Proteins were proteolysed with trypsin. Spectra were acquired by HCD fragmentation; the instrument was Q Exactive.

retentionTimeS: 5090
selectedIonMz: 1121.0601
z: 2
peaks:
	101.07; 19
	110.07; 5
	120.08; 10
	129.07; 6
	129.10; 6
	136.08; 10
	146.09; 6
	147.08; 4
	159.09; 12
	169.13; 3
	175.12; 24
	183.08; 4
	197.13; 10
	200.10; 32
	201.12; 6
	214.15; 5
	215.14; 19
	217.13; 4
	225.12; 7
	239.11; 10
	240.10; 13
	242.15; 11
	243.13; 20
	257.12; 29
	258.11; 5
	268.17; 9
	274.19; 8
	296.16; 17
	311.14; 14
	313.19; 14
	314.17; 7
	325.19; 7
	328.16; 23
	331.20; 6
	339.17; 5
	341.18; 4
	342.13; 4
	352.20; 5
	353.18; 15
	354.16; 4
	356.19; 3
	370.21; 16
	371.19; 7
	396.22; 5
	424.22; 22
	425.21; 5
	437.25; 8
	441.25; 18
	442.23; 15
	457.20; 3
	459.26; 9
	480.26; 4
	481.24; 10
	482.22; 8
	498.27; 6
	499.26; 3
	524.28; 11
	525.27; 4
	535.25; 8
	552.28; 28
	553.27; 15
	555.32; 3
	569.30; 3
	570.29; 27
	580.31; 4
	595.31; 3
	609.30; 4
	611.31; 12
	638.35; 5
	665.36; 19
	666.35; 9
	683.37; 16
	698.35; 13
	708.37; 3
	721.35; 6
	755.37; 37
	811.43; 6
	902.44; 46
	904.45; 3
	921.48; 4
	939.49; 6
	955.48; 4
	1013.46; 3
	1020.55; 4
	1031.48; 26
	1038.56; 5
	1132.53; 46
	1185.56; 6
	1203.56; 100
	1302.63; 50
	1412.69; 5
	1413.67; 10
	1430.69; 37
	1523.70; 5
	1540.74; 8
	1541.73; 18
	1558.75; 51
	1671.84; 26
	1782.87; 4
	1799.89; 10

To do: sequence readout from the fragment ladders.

The precursor at m/z 1121.0601, charge 2+, has a neutral mass of 2240.106 Da.

Series: y; read from: C-terminus; start: water plus a proton (19.018):
y1 175.12: +156.10 = R
y2 274.19: +99.07 = V
y3 437.25: +163.06 = Y
y4 524.28: +87.03 = S
y5 611.31: +87.03 = S
y6 698.35: +87.04 = S
y7 755.37: +57.02 = G
y8 902.44: +147.07 = F
y9 1031.48: +129.04 = E
y10 1132.53: +101.05 = T
y11 1203.56: +71.03 = A
y12 1302.63: +99.07 = V
y13 1430.69: +128.06 = Q
y14 1558.75: +128.06 = Q
y15 1671.84: +113.09 = L/I
y16 1799.89: +128.05 = Q
How far from the last y ion to MH+? 441.22 = an unresolved gap

Beginning at a proton (1.007), read the b ions from the N-terminus:
b2 243.13: +242.12 = a gap that fits E + L/I, or K + N (order open)
b3 314.17: +71.04 = A
b4 442.23: +128.06 = Q
b5 570.29: +128.06 = Q
b6 683.37: +113.08 = L/I
b7 811.43: +128.06 = Q
b8 939.49: +128.06 = Q
b9 1038.56: +99.07 = V

That gives (242.12 Da)AQQLQQVATEFGSSSYVR; these steps do not settle the rest. Leu and Ile weigh the same, so both are written L.

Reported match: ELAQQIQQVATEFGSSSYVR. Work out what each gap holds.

Gap 242.12 -> EL (242.127)
The peptide's calculated mass is 2240.107 Da.

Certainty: secure, 99%
Fragment annotation:
y11+: 1203.56
y14+: 1558.75
y12+: 1302.63
y10+: 1132.53
y8+: 902.44
y7+: 755.37
y13+: 1430.69
int AQ: 200.10
int QQ: 257.12
b5-H2O+: 552.28
b5+: 570.29
y9+: 1031.48
y15+: 1671.84
y1+: 175.12
int AQQ: 328.16
b4-H2O+: 424.22
b2+: 243.13
immonium Q: 101.07
b6-H2O+: 665.36
a2+: 215.14
int LAQQ: 441.25
y14-NH3+: 1541.73
b3-H2O+: 296.16
int QQI: 370.21
b6+: 683.37
b4+: 442.23
b5-NH3+: 553.27
int LAQ: 313.19
y6+: 698.35
y5+: 611.31
y4+: 524.28
int QI: 242.15
immonium F: 120.08
y13-NH3+: 1413.67
immonium Y: 136.08
y16+: 1799.89
y2+: 274.19
y14-H2O+: 1540.74
y3+: 437.25
b2-H2O+: 225.12
b3+: 314.17
y11-H2O+: 1185.56
b8+: 939.49
b7+: 811.43
int QQIQ: 498.27
y13-H2O+: 1412.69
b9+: 1038.56
int QI-CO: 214.15
b8-H2O+: 921.48
y16-NH3+: 1782.87
y17-H2O++: 955.48
b9-H2O+: 1020.55
y9-H2O+: 1013.46